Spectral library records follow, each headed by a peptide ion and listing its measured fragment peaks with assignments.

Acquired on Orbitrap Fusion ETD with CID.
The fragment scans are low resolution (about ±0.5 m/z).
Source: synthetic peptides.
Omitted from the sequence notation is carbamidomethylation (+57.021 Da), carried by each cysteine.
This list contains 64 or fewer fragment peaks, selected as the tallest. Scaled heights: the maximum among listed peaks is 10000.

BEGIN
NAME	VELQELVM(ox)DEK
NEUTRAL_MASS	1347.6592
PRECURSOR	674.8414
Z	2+
#m/z,Relative,Annotation
201.15,366,a2
229.13,1461,b2
242.13,422,
258.18,484,y2-H2O
276.19,621,y2
342.23,932,b3
371.27,425,
391.18,1146,y3
446.29,376,
453.39,306,b4-NH3
470.31,726,b4
494.29,283,
495.46,443,
504.25,284,y8²⁺
533.32,381,
538.25,3298,y4
539.24,380,y4 M+1
543.36,496,
551.63,313,
552.37,569,
561.08,10000,y9²⁺
561.97,3850,
565.32,499,
573.49,307,
582.35,428,b5-NH3
596.39,342,
599.35,985,b5
617.67,316,
618.30,400,
625.46,337,y10²⁺
637.25,3220,y5
638.29,658,y5 M+1
642.92,2230,
646.47,540,
647.44,285,
652.47,565,
653.47,303,
656.53,1606,
657.34,899,
665.67,2817,prec-H2O²⁺
666.41,863,
696.40,515,
712.43,1421,b6
750.44,2690,y6
751.42,522,y6 M+1
783.39,702,
811.47,1543,b7
812.43,359,b7 M+1
815.53,291,
854.50,444,
861.42,402,y7-H2O
879.44,4370,y7
880.41,1042,y7 M+1
902.51,285,
925.46,326,
958.50,1196,b8
990.53,502,y8-NH3
1007.51,2434,y8
1008.50,653,y8 M+1
1073.52,863,b9
1120.57,3105,y9
1121.58,1609,y9 M+1
1122.59,468,
1202.58,754,b10
END
How sure: confident

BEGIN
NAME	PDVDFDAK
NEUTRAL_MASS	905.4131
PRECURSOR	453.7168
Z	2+
#m/z,Relative,Annotation
147.20,671,y1
185.11,1074,a2
187.18,591,
197.22,738,
200.18,706,y2-H2O
201.12,623,
213.15,3247,b2
217.15,729,
218.16,6274,y2
219.15,748,
233.21,611,
312.24,1065,b3
324.19,698,
381.44,685,
382.93,1075,
402.28,599,
404.35,748,
407.60,732,
409.28,573,b4-H2O
410.31,732,
411.38,609,
416.23,887,
416.95,912,
418.03,1022,
420.15,571,
421.42,891,
424.45,605,
425.44,1832,
426.23,883,
427.17,3171,b4
428.26,985,b4 M+1
429.42,1113,
432.16,3809,
434.32,589,
435.24,6699,
436.23,3201,
437.11,880,
438.39,654,
441.94,3062,
444.13,2039,
444.90,8608,prec-H2O²⁺
445.93,566,
447.39,3489,
480.23,2445,y4
529.87,822,
549.49,1726,
572.49,749,
573.59,1128,
578.92,1316,
581.03,685,
586.95,1519,
587.93,822,
592.47,595,
595.30,2544,y5
662.38,954,
665.31,1002,
682.41,745,
689.33,10000,b6
690.32,2117,b6 M+1
694.33,5337,y6
695.30,1420,y6 M+1
760.36,628,b7
809.42,3008,y7
810.40,966,y7 M+1
END
How sure: confident